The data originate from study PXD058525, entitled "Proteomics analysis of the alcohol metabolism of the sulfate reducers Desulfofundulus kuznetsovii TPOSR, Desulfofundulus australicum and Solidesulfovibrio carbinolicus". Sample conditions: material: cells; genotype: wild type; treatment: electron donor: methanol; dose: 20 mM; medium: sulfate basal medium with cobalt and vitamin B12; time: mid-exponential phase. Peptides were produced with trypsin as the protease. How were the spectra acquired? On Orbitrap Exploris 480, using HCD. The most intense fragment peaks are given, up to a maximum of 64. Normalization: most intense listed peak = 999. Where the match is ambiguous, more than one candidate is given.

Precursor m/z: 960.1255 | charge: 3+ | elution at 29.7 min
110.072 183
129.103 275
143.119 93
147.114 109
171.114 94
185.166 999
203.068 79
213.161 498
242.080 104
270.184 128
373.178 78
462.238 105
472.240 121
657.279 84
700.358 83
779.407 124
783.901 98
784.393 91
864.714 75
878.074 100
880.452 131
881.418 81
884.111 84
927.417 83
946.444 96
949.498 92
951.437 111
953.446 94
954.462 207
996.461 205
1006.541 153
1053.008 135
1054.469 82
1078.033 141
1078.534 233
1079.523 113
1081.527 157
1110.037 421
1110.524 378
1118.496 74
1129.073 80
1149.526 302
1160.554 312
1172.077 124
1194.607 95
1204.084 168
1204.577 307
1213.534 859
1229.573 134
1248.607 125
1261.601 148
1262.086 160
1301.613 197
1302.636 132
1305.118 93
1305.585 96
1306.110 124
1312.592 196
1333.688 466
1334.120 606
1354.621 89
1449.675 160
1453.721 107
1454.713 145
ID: VLGSDSTGGITEIQAHVPM(+15.99)AEMQEYAK 50% / VLGSDSTGGITEIQAHVPMAEM(+15.99)QEYAK 45%
Localization is not certain.
Neutral mass: 2877.355 Da
Fragment ions under the best match:
- H immonium, 110.072
- y1-H2O, 129.103
- LG-CO internal, 143.119
- y1, 147.114
- LG internal, 171.114
- a2, 185.166
- SD internal, 203.068
- b2, 213.161
- b3, 270.184
- LGSD internal, 373.178
- b5, 472.240
- b16++, 783.901
- y15++, 881.418
- y8-H2O, 951.437
- precursor-NH3+++, 954.462
- y17++, 996.461
- y18++, 1053.008
- y20-CH4SO++, 1078.033
- y20-CH4SO++ isotope, 1078.534
- y19++, 1081.527
- y20++, 1110.037
- y21++, 1160.554
- y22-CH4SO++, 1172.077
- y22++, 1204.084
- y22++ isotope, 1204.577
- y10, 1213.534
- y11-CH4SO, 1248.607
- y23++, 1261.601
- y24++, 1305.118
- y11, 1312.592
- y12, 1449.675